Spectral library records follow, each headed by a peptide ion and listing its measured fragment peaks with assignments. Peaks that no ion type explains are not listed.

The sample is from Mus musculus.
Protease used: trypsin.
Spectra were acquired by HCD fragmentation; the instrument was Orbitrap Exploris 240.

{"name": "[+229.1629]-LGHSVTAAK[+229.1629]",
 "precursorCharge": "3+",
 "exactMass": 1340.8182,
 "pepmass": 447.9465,
 "ms2": [[110.0711, 1000, "imm H"], [230.1697, 765, "whole tag"], [269.1704, 61, "b3++"], [303.6813, 31, "b4-H2O++"], [312.6884, 28, "b4++"], [376.2755, 206, "y1"], [400.2752, 38, "b2"], [518.3506, 39, "y3"], [537.3351, 37, "b3"], [619.3989, 50, "y4"]]}
P(correct): 99%

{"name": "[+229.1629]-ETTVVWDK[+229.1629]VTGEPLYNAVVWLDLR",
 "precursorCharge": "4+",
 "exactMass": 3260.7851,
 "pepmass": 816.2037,
 "ms2": [[136.0756, 596, "imm Y"], [158.0924, 76, "y1-NH3"], [159.0916, 193, "imm W"], [175.1188, 178, "y1"], [183.1490, 152, "internal-PL-CO"], [186.0871, 47, "internal-NA"], [201.1235, 44, "internal-TV"], [211.1441, 100, "internal-PL"], [229.1180, 37, "internal-LD"], [230.1698, 225, "whole tag"], [278.1135, 91, "internal-YN"], [284.1241, 31, "internal-GEP"], [285.1560, 32, "internal-NAV"], [286.1551, 51, "internal-VW"], [288.2029, 586, "y2"], [349.1508, 64, "internal-YNA"], [359.2126, 60, "b1"], [374.2088, 27, "internal-PLY"], [403.2297, 104, "y3"], [415.1961, 32, "internal-WLD"], [460.2586, 34, "b2"], [488.2509, 82, "internal-PLYN"], [516.3138, 107, "y4"], [559.2877, 101, "internal-PLYNA"], [561.3085, 78, "b3"], [632.3799, 33, "a4"], [642.3661, 44, "b4-H2O"], [660.3760, 275, "b4"], [685.3690, 34, "y5-NH3"], [702.3926, 418, "y5"], [709.4072, 324, "b8++"], [758.4412, 36, "internal-VWDK[+229.1629]"], [758.9415, 262, "b9++"], [759.4444, 365, "b5"], [800.4589, 47, "b10-H2O++"], [801.4613, 597, "y6"], [809.4661, 142, "b10++"], [837.9746, 135, "b11++"], [893.4956, 53, "b12-H2O++"], [900.5306, 261, "y7"], [902.4970, 1000, "b12++"], [951.0253, 170, "b13++"], [971.5658, 123, "y8"], [1007.5673, 420, "b14++"], [1060.5497, 116, "b7"], [1085.6110, 168, "y9"], [1089.0996, 63, "b15++"], [1146.1190, 61, "b16++"], [1181.6367, 51, "b17++"], [1248.6750, 80, "y10"]]}
P(correct): 99%